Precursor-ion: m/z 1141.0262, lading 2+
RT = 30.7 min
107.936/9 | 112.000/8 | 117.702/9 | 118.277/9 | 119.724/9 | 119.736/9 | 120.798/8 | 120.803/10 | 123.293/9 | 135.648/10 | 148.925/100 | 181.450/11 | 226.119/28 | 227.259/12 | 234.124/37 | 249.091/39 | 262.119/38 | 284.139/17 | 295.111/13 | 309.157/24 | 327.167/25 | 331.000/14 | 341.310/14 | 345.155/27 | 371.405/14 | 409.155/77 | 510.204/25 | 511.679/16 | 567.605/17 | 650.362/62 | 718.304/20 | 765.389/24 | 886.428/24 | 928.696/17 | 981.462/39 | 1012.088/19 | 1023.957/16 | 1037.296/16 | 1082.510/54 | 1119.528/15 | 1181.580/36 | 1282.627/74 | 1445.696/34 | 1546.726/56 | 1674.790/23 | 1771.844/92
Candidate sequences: {"NFM[+15.9949]TPQTYTVTSEDGQW[+3.9949]KK": "more likely than not"}
Neutral mass: 2280.038 Da
Peaks accounted for: 650.362 y5; 765.389 y6 +D; 981.462 y8 +SE; 1082.510 y9 +T; 1181.580 y10 +V; 1282.627 y11 +T; 1445.696 y12 +Y; 1546.726 y13 +T; 1674.790 y14 +Q; 1771.844 y15 +P; 886.428 y15^2; 262.119 b2 +NF; 409.155 b3 +M[+15.9949]; 510.204 b4 +T; 345.155 b3-64; 234.124 a2; 226.119 internal-PQ; 249.091 internal-M[+15.9949]T; 295.111 internal-FM[+15.9949]; 309.157 internal-TPQ-18; 327.167 internal-TPQ

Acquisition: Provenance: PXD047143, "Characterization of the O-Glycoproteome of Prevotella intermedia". The specimen is from Prevotella intermedia ATCC 25611 = DSM 20706. Recorded for this sample: strain: ATCC 25611. For digestion, trypsin was used. Analysis was carried out on Orbitrap Fusion Lumos.